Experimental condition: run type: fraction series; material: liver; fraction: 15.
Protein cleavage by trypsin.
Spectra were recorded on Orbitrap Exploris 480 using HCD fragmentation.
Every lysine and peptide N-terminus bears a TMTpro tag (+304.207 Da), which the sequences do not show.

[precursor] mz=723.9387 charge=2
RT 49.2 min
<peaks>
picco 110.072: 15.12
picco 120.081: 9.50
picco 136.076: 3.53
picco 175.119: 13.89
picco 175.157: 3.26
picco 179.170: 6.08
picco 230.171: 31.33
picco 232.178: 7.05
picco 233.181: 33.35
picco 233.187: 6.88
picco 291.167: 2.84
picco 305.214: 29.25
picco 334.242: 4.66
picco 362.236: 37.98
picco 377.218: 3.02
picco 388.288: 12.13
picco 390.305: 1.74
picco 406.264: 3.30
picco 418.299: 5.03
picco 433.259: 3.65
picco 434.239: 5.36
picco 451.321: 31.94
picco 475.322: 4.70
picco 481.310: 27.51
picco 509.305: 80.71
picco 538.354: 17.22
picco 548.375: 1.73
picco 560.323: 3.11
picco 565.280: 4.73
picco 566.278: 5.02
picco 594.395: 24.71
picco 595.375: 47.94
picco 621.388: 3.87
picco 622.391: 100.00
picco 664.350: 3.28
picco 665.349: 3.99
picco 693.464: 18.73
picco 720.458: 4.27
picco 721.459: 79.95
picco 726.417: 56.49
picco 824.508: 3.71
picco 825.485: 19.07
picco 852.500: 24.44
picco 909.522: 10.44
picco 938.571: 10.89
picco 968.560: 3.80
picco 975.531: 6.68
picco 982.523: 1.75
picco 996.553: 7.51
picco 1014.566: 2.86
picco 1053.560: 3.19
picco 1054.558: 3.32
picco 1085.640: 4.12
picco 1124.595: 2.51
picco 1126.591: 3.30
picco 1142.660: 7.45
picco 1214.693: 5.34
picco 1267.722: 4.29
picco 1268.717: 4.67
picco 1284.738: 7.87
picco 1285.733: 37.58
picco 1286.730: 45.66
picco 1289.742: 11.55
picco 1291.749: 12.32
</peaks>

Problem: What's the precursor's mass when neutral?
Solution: It is 1445.863 Da, since (m/z − 1.00728) × 2 gives that value.

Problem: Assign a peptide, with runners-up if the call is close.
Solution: GFLVMGSK - 99%

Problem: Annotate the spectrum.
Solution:
ion	m/z
b3	622.391
b2	509.305
b4	721.459
y4	726.417
y3	595.375
b1	362.236
y1	451.321
cleaved tag	305.214
a2	481.310
a3	594.395
b5	852.500
y5	825.485
a4	693.464
y2	538.354
y6	938.571
b6	909.522
immonium F	120.081
b7	996.553
a1	334.242
y7	1085.640
a7	968.560
a5	824.508

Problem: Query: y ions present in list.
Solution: y1, y2, y3, y4, y5, y6 and y7.

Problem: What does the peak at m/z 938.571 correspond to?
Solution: mz=938.571; ion=y6; description=the last 6 residues (LVMGSK), charge 1+

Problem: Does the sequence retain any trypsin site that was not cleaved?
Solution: Zero missed sites.

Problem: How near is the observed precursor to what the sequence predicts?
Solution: The calculated m/z comes out at 723.9354, for an error of +4.6 ppm.